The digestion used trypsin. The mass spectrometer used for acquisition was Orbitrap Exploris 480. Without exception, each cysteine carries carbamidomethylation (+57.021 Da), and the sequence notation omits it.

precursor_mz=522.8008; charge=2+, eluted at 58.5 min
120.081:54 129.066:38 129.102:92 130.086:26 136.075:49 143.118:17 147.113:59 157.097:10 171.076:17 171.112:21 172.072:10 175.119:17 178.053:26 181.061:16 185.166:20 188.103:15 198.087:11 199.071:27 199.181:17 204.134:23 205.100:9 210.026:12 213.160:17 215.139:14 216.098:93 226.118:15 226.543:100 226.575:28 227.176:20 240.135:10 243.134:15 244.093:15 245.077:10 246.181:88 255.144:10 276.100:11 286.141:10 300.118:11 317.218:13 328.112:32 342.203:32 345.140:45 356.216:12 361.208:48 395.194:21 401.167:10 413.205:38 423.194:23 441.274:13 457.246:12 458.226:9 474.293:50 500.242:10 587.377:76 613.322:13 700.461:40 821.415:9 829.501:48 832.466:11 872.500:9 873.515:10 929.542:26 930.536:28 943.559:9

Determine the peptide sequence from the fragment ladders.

The precursor ion at m/z 522.8008 carries charge 2+, so its neutral mass is 1043.587 Da.

y ions read from the C-terminal end; the starting point is water plus a proton (19.018):
y1 147.113: +128.095 = K
y2 246.181: +99.068 = V
y3 361.208: +115.027 = D
y4 474.293: +113.085 = L/I
y5 587.377: +113.084 = L/I
y6 700.461: +113.084 = L/I
y7 829.501: +129.040 = E
Last y -> MH+ (whole peptide): 215.09 = a gap that fits N + T, or Q + S (order open)

b series | from N-terminus | start H+ (1.007):
b2 216.098: +215.091 = a gap that fits N + T, or Q + S (order open)
b3 345.140: +129.042 = E
b4 458.226: +113.086 = L/I

These singly charged ions give only part of the sequence: [215.091 Da]ELLLDVK. L stands for leucine or isoleucine, which have the same mass.

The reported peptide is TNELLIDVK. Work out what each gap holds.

215.091: TN, 215.091 by calculation
Total: 1043.586 Da calculated, 1043.587 Da from the precursor.

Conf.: 99%
Marked peaks: [(147.113, "y1"), (246.181, "y2"), (361.208, "y3"), (474.293, "y4"), (587.377, "y5"), (700.461, "y6"), (829.501, "y7"), (216.098, "b2"), (345.140, "b3"), (458.226, "b4"), (129.102, "y1-H2O"), (130.086, "y1-NH3"), (198.087, "b2-H2O"), (199.071, "b2-NH3"), (328.112, "b3-NH3"), (188.103, "a2"), (342.203, "internal LID"), (356.216, "internal ELL"), (441.274, "internal LIDV")]